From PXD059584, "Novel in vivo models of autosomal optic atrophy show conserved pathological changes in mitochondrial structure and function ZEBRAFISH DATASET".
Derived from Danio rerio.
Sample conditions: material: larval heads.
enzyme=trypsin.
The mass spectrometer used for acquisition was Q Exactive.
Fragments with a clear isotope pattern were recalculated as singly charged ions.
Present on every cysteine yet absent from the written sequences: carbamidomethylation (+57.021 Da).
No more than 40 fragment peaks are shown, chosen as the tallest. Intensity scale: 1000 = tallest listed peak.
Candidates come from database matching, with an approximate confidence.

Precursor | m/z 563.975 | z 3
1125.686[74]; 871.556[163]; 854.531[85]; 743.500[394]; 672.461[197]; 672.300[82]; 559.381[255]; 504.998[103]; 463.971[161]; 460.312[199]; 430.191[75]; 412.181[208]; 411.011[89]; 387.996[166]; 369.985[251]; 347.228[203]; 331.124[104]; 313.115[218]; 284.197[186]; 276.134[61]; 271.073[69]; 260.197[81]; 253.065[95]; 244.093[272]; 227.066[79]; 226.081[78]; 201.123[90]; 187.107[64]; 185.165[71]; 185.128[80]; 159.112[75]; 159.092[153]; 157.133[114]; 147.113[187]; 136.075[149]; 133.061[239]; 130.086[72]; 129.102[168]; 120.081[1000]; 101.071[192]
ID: DQSVQNFQAIVISLK (very high, 99%)
Modified residues: none
Elemental formula: C75H124N20O24
Calculated mass: 1688.9097 Da
Matched intensity: 75%
Cleavages seen: 12 of 14
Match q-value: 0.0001
Measured neutral mass: 1688.903 Da
Ions assigned: 101.071 immonium Q | 120.081 immonium F | 129.102 y1-H2O | 130.086 y1-NH3 | 147.113 y1 | 157.133 int AI-CO | 159.112 int SV-CO | 185.128 int AI | 187.107 int SV | 201.123 int IS | 226.081 b2-H2O | 227.066 b2-NH3 | 244.093 b2 | 260.197 y2 | 276.134 int FQ | 284.197 int AIV | 313.115 b3-H2O | 331.124 b3 | 347.228 y3 | 412.181 b4-H2O | 430.191 b4 | 460.312 y4 | 559.381 y5 | 672.300 b6 | 672.461 y6 | 743.500 y7 | 854.531 y8-NH3 | 871.556 y8